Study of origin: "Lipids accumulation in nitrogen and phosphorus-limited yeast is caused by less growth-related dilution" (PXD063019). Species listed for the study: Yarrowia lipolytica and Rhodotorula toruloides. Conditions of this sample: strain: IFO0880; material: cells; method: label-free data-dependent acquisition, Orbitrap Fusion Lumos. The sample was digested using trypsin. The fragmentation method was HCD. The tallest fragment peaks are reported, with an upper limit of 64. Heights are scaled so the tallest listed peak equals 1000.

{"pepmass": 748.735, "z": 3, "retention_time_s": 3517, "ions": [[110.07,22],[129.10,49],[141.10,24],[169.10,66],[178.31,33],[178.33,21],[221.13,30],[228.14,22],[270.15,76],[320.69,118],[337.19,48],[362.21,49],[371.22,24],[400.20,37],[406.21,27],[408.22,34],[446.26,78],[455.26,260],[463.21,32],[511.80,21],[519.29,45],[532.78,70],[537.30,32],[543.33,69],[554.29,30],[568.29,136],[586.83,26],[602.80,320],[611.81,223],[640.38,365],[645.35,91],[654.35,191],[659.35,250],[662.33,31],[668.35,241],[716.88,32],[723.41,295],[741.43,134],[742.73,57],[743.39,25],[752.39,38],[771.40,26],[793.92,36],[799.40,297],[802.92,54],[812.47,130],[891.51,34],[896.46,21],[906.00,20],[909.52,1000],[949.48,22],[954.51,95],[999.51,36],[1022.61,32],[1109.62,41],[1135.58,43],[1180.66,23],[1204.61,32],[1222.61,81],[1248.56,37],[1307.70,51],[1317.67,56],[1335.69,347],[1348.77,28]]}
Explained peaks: imm. H = 110.07; b3(2+) = 169.10; PAT internal = 270.15; y6(2+) = 320.69; b3 = 337.19; y7-H2O(2+) = 362.21; y7(2+) = 371.22; b7(2+) = 400.20; y9-H2O(2+) = 446.26; y9(2+) = 455.26; y10(2+) = 511.80; b10(2+) = 532.78; PPAASL internal = 537.30; y5 = 543.33; b11(2+) = 568.29; b12-H2O(2+) = 602.80; b12(2+) = 611.81; y6 = 640.38; b13-H2O(2+) = 659.35; b6 = 662.33; b13(2+) = 668.35; b14(2+) = 716.88; y15(2+) = 723.41; y7 = 741.43; precursor-H2O(3+) = 742.73; b15-H2O(2+) = 743.39; a7 = 771.40; b16-H2O(2+) = 793.92; b7 = 799.40; b16(2+) = 802.92; y8 = 812.47; y9-H2O = 891.51; y9 = 909.52; y19(2+) = 954.51; y10 = 1022.61; b11 = 1135.58; y12 = 1180.66; b12-H2O = 1204.61; b12 = 1222.61; a13 = 1307.70; b13-H2O = 1317.67; b13 = 1335.69; y14 = 1348.77
Possible peptides:
* [Gln->pyro-Glu]-QPKPPMHPPAASLPATPPASIR (99%)
Molecular formula: C102H162N28O27S | Matched intensity: 86% | Backbone bonds with an ion: 12 of 21 | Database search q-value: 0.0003 | Protein match: GAF domain-containing protein (FGENESH: predicted gene_2.570, A0A0K3CAH2) | Observed mass: 2243.183 Da